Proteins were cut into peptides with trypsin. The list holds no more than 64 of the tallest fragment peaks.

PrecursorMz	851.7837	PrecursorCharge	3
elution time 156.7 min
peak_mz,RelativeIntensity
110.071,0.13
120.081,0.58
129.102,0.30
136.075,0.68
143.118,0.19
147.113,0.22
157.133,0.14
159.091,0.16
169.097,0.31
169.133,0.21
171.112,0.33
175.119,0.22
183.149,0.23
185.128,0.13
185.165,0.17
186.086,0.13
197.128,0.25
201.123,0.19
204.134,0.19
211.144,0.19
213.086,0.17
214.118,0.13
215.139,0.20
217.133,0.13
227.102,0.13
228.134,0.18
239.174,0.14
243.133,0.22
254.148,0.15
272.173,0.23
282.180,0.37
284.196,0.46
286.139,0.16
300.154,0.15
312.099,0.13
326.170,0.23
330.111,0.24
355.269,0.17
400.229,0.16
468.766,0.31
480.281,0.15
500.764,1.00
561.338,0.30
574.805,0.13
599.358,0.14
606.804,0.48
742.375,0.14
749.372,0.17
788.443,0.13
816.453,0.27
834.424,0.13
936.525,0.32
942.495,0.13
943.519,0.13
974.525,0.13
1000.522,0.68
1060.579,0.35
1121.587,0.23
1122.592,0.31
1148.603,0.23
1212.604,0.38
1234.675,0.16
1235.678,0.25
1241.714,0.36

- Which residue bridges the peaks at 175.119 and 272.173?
  The match is proline (P): gap 97.054, residue mass 97.053.

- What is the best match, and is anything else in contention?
  - IGLVNFLEGIGIDPDPN(deam)M(ox)IKQPR 98%

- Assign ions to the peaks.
  500.764 y8^2, 1000.522 y8, 120.081 immonium F, 606.804 y10^2, 284.196 b3, 1212.604 y10, 171.112 b2, 936.525 y8-CH4SO, 468.766 y8-CH4SO^2, 272.173 y2, 1148.603 y10-CH4SO, 326.170 internal-IDP, 175.119 y1, 143.118 a2, 228.134 internal-GIG, 749.372 y13^2, 286.139 internal-GID, 400.229 y3, 480.281 b5-NH3, 300.154 internal-LEG, 788.443 y6, 574.805 y10-CH4SO^2, 943.519 b9, 834.424 y15^2

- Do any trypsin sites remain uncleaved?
  Yes, 1; the enzyme did not cut after K20.